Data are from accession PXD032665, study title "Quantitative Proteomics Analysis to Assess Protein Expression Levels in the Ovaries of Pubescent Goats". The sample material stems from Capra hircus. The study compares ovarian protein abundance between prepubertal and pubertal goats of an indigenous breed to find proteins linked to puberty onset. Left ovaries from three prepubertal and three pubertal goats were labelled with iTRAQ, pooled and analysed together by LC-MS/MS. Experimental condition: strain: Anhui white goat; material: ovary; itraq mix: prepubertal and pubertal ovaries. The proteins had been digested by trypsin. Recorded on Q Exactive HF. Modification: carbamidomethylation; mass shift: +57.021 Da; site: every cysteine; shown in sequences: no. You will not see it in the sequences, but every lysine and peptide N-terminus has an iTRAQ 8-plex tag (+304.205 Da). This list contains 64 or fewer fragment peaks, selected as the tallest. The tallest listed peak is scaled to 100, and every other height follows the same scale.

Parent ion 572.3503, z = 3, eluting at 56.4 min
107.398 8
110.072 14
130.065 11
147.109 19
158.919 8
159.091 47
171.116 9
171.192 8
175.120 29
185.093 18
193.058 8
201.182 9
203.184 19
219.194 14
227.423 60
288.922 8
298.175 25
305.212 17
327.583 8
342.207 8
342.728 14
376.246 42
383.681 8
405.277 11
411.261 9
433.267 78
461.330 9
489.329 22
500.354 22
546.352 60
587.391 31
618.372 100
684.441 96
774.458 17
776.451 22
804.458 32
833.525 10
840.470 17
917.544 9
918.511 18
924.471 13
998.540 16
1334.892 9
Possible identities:
* QLLDSGLPSLLVR (very strong)
PTMs: only the fixed ones
Explained intensity: 42%
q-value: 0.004
Measured neutral mass: 1714.029 Da
Assignments:
107.398 8 ?
110.072 14 ?
130.065 11 ?
147.109 19 ?
158.919 8 ?
159.091 47 ?
171.116 9 ?
171.192 8 ?
175.120 29 y1
185.093 18 ?
193.058 8 ?
201.182 9 ?
203.184 19 ?
219.194 14 ?
227.423 60 ?
288.922 8 ?
298.175 25 internal LPS
305.212 17 cleaved tag
327.583 8 ?
342.207 8 ?
342.728 14 y6^2
376.246 42 ?
383.681 8 ?
405.277 11 a1
411.261 9 internal LPSL
433.267 78 b1
461.330 9 ?
489.329 22 ?
500.354 22 y4
546.352 60 b2
587.391 31 y5
618.372 100 ?
684.441 96 y6
774.458 17 b4
776.451 22 ?
804.458 32 ?
833.525 10 ?
840.470 17 ?
917.544 9 ?
918.511 18 b6
924.471 13 ?
998.540 16 ?
1334.892 9 ?